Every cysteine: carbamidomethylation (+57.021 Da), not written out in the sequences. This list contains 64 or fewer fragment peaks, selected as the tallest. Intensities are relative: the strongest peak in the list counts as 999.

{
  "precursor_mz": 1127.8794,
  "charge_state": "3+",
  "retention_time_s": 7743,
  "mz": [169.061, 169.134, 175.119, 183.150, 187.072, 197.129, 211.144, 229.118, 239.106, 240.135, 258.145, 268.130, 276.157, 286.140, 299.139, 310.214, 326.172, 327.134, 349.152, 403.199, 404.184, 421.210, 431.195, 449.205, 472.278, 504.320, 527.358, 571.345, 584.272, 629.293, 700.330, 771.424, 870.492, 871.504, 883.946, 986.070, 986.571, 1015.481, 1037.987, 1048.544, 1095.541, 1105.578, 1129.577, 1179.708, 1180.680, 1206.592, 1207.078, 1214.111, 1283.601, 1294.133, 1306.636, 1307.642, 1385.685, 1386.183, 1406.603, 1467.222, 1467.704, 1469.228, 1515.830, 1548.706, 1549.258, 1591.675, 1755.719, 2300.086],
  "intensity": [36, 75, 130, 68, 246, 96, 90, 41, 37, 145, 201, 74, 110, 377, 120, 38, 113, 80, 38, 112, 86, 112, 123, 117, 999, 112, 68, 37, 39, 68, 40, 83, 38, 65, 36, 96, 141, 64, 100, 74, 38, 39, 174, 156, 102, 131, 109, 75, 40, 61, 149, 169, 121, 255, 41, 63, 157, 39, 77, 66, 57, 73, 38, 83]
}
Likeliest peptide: EGVFYGQCSEICGINHGFM[Oxidation]PIVVEAVPVEK
Est. probability: 50%
Could also be: EGVYFGQCSEICGINHGFM[Oxidation]PIVVEAVPVEK, 35%
Explained peaks (first sequence):
169.061	b2-H2O
187.072	b2
258.145	a3
268.130	b3-H2O
276.157	y2
286.140	b3
310.214	internal PIV
326.172	internal PVE
349.152	internal YGQ
472.278	y4
571.345	y5
771.424	y7
870.492	y8
1179.708	y11

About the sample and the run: Protease: trypsin. The instrument was Q Exactive.